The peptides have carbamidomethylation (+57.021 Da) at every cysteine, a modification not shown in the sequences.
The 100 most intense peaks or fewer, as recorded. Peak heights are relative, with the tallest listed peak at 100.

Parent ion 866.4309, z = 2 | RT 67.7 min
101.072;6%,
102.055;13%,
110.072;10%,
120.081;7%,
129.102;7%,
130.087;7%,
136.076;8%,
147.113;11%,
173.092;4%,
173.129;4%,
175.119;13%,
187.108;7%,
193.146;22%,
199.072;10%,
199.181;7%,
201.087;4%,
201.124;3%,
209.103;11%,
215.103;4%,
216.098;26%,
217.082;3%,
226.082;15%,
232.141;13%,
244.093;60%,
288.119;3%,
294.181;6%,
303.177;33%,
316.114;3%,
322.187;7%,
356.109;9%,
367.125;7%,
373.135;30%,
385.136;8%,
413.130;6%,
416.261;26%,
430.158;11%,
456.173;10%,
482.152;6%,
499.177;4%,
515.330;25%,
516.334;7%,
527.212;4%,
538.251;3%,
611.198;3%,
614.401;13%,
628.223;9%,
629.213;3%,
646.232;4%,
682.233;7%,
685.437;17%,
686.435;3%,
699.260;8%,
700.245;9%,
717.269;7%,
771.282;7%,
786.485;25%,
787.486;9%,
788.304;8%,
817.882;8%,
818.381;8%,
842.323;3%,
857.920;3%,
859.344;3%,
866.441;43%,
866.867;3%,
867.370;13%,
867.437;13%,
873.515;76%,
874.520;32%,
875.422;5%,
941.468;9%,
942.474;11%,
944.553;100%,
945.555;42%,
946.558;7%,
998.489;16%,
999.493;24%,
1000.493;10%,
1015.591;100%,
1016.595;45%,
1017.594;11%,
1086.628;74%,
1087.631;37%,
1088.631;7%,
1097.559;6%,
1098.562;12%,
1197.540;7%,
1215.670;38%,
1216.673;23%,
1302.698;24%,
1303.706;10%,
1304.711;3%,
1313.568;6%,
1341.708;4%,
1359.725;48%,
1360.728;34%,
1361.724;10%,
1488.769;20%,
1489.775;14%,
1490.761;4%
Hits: {"NEEGSEAAASTAVVIAGR": "99%"}
Modified residues: none; Chemical formula: C70H118N22O29; Monoisotopic mass: 1730.8435 Da; Mass error: +2.2 ppm; From protein: Antithrombin-III (SERPINC1, P01008); Position in protein: 408-425; Species: Homo sapiens; Order not shown by the fragments: N1-E2
Fragment ions: 102.055 imm(E), 173.092 TA internal, 175.119 y1, 199.072 SE-H2O internal, 201.087 EA internal, 216.098 a2, 217.082 SE internal, 226.082 b2-H2O, 232.141 y2, 244.093 b2, 288.119 SEA internal, 303.177 y3, 316.114 EEG internal, 356.109 b3-NH3, 373.135 b3, 413.130 b4-NH3, 416.261 y4, 430.158 b4, 499.177 b5-H2O, 515.330 y5, 516.334 y5 isotope, 614.401 y6, 628.223 b6-H2O, 646.232 b6, 685.437 y7, 686.435 y7 isotope, 699.260 b7-H2O, 700.245 b7-NH3, 717.269 b7, 771.282 b8-NH3, 786.485 y8, 787.486 y8 isotope, 788.304 b8, 842.323 b9-NH3, 857.920 p-NH3 2+, 859.344 b9, 873.515 y9, 874.520 y9 isotope, 944.553 y10, 945.555 y10 isotope, 946.558 y10 2nd isotope, 1015.591 y11, 1016.595 y11 isotope, 1017.594 y11 2nd isotope, 1086.628 y12, 1087.631 y12 isotope, 1088.631 y12 2nd isotope, 1215.670 y13, 1216.673 y13 isotope, 1302.698 y14, 1303.706 y14 isotope, 1304.711 y14 2nd isotope, 1341.708 y15-H2O, 1359.725 y15, 1360.728 y15 isotope, 1361.724 y15 2nd isotope, 1488.769 y16, 1489.775 y16 isotope

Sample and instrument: Source species: Homo sapiens. Sample conditions: material: saliva; clinical group: healthy; fraction: 5. Fragmentation method: HCD.